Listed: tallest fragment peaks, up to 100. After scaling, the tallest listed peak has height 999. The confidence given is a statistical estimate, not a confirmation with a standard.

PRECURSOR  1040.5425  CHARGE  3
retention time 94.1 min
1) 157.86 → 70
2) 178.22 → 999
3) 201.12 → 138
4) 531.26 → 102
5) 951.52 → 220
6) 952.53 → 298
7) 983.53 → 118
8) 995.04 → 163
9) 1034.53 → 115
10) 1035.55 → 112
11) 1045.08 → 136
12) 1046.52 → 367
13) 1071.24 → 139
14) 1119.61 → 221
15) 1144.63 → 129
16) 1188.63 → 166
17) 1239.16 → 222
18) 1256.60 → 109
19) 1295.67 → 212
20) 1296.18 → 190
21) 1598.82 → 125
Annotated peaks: [(201.12, "y2-NH3"), (951.52, "y8"), (995.04, "y18^2"), (1034.53, "p-H2O^3"), (1119.61, "y10"), (1144.63, "y21^2")]
Interpretation: [Acetyl]-MNK[GG]NTSTVVSPSLLEKDPAFQMITIAK (tentative, 60%)
Precursor neutral mass: 3118.606 Da

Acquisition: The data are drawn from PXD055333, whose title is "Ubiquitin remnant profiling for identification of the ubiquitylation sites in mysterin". The material is from Homo sapiens. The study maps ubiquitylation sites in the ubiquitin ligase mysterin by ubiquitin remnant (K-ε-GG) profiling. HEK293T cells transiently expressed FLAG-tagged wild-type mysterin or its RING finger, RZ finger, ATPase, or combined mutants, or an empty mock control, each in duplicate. HEK293T lysates trypsin-digested; K-ε-GG ubiquitin remnant peptides enriched (PTMScan kit); EASY-nLC 1200 C18 120-min gradient; Orbitrap Fusion Lumos DDA, HCD 30%. The sample: strain: HEK293T; material: cells; genotype: mysterin RING finger mutant (H4014N) overexpression; extract: K-ε-GG ubiquitin remnant peptide enrichment. Protease for the digest: trypsin. The mass spectrometer used was Orbitrap Fusion Lumos, with HCD as the fragmentation method.